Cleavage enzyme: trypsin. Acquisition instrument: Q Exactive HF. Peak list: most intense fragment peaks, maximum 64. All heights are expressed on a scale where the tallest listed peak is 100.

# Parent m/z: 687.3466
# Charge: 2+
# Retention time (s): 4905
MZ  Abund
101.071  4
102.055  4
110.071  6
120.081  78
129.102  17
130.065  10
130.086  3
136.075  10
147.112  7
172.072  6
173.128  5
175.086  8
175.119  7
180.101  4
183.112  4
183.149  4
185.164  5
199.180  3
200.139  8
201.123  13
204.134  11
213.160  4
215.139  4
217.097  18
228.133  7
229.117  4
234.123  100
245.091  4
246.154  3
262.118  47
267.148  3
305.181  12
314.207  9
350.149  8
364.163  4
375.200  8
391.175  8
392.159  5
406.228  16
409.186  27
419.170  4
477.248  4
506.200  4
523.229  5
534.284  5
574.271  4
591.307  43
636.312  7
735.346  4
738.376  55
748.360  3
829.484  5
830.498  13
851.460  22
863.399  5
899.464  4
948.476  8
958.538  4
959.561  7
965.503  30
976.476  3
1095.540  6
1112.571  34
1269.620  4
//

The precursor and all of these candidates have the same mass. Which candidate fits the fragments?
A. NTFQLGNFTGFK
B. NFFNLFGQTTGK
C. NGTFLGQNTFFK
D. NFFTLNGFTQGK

NFFNLFGQTTGK, labeled B.

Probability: 99%
Ions assigned:
mz,ion
234.123,a(2)
120.081,Imm-F
738.376,y(7)
262.118,b(2)
591.307,y(6)
1112.571,y(10)
965.503,y(9)
409.186,b(3)
851.460,y(8)
129.102,y(1)-18
406.228,y(4)
305.181,y(3)
204.134,y(2)
391.175,b(3)-18
948.476,y(9)-17
375.200,int. FNL
200.139,int. NL-28
636.312,b(5)
147.112,y(1)
228.133,int. NL
1095.540,y(10)-17
392.159,b(3)-17
534.284,y(5)
523.229,b(4)
245.091,b(2)-17
101.071,Imm-Q
506.200,b(4)-17
130.086,y(1)-17